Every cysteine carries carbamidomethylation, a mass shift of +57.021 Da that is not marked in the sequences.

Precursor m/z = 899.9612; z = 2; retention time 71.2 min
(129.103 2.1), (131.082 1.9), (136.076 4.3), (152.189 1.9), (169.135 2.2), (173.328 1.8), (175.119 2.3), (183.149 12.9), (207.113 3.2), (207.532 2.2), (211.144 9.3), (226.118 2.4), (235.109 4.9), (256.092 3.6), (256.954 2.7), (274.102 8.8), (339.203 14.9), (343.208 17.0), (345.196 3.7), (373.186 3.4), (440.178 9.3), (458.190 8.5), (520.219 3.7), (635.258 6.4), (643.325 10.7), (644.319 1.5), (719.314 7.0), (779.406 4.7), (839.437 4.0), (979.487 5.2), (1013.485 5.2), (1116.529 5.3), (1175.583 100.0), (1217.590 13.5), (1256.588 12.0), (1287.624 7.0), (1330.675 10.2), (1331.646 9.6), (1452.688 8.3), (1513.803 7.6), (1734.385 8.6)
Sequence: DGIPIQPVFITCDPAR, probability 90%
Mods: only the fixed ones | Precursor mass error: -0.3 ppm | Matched intensity: 50% | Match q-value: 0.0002 | Organism: Candida albicans | Neutral mass: 1797.908 Da
Labelled peaks: 175.12 is y1, 343.21 is y3, 719.31 is y6, 1175.58 is y10, 643.33 is y11-H2O 2+, 183.15 is internal IP-CO, 211.14 is internal IP, 226.12 is internal QP, 339.20 is internal PIQ

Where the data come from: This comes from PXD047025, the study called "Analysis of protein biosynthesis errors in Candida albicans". Biological source: Candida albicans. Experimental condition: strain: T0; genotype: wild type; material: cells; medium: YPD; time: exponential phase (OD 1.0-1.5). The protease used was trypsin. The mass spectrometer was Q Exactive.